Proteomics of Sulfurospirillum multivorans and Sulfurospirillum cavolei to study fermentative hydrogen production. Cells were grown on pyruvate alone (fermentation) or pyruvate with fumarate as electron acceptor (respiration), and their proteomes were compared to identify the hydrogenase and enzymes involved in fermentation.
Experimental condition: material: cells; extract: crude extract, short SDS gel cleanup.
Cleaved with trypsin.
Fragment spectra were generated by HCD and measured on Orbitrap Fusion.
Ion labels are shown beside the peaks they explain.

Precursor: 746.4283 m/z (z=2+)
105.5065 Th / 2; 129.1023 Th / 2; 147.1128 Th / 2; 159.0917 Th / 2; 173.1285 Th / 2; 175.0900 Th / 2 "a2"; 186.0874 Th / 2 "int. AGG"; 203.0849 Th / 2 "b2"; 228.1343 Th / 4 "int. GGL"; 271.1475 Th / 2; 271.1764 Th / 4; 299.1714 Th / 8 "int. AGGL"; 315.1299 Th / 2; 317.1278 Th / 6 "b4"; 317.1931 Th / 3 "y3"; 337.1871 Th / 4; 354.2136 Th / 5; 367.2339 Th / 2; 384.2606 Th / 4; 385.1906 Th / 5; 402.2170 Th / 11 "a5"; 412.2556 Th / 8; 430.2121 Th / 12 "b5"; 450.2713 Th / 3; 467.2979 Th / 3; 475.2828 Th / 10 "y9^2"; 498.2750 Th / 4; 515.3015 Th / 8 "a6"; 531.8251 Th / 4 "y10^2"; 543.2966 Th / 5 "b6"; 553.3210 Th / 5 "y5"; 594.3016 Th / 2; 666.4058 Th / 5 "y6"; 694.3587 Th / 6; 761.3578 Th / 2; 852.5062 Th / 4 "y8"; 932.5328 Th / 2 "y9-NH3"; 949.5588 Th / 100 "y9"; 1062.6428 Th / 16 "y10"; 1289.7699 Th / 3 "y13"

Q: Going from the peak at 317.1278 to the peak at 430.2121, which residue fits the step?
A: It works out to 113.0843, which fits leucine or isoleucine (L/I) (residue mass 113.0841).

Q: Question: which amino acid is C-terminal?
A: R, arginine.

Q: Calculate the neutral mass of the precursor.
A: M = (m/z − 1.00728) × 2 = 1490.842 Da.

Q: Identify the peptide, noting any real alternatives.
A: MAGGLLPSVIHVAAR 99%

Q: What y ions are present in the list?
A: y3, y5, y6, y8, y9, y10 and y13.

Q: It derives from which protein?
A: Pyruvate-ferredoxin/flavodoxin oxidoreductase (por, A0AA86AQI5, Sulfurospirillum multivorans), residues 100 to 114.